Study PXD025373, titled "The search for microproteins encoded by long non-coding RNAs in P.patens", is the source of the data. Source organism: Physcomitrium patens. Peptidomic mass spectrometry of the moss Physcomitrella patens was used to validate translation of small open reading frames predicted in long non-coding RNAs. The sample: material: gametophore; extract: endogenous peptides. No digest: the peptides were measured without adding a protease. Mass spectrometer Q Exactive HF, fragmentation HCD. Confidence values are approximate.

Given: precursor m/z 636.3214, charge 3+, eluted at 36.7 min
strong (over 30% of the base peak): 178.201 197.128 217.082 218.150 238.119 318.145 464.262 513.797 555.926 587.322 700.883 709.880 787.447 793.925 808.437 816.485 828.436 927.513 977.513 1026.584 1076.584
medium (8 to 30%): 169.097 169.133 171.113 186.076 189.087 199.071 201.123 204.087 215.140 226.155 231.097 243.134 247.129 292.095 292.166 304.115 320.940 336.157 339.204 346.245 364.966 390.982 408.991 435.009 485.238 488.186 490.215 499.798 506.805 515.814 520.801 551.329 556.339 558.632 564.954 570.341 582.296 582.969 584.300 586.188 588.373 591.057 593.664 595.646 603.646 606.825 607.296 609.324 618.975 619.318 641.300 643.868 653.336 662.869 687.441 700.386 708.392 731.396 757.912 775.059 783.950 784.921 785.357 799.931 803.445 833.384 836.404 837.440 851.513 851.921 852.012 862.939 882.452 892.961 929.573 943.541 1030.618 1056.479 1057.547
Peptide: GSM(ox)TNNGQATIEVELKKA - tentative; or GSM(ox)TNNGQATLEVELKKA - tentative
Fragment assignments under the best match: 201.123 -> y2-NH3, 218.150 -> y2, 292.095 -> b3, 346.245 -> y3, 506.805 -> y9-H2O²⁺, 515.814 -> y9²⁺, 551.329 -> y10²⁺, 588.373 -> y5, 643.868 -> y12²⁺, 687.441 -> y6, 700.883 -> y13²⁺, 757.912 -> y14²⁺, 799.931 -> y15-NH3²⁺, 808.437 -> y15²⁺, 816.485 -> y7, 836.404 -> b16-H2O²⁺, 929.573 -> y8, 1030.618 -> y9